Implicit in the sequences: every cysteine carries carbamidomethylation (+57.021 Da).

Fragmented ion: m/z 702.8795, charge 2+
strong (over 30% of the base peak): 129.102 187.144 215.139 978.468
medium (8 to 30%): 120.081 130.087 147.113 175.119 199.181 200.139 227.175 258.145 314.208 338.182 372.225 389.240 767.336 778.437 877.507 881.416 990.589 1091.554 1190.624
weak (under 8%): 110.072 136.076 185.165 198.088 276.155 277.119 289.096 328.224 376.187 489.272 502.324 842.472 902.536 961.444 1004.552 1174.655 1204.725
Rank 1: TLVLPPW[Dioxidation]VEYR
Estimated confidence: 85%
Precursor mass error: -0.3 ppm
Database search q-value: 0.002
Precursor neutral mass: 1403.744 Da
Order not fixed by the main ion series: T1-L2, P6-E9
Peaks accounted for: 175.119 is y1 | 338.182 is y2 | 881.416 is y6 | 978.468 is y7 | 1091.554 is y8 | 1190.624 is y9 | 215.139 is b2 | 314.208 is b3 | 767.336 is y5-NH3 | 961.444 is y7-NH3 | 187.144 is a2 | 136.076 is imm. Y

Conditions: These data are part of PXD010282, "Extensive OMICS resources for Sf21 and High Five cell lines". The study covers Spodoptera frugiperda and Trichoplusia ni. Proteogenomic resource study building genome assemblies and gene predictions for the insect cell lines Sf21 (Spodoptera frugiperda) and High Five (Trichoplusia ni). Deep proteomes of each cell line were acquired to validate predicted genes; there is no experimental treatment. Sample conditions: strain: Sf21; material: cells; extract: tryptic peptides, high pH reversed-phase prefractionated; method: MaxQuant Andromeda peak list, HCD FTMS. The peptides result from digestion with trypsin. Processing: isotope clusters collapsed and converted to charge 1; other peaks left as measured.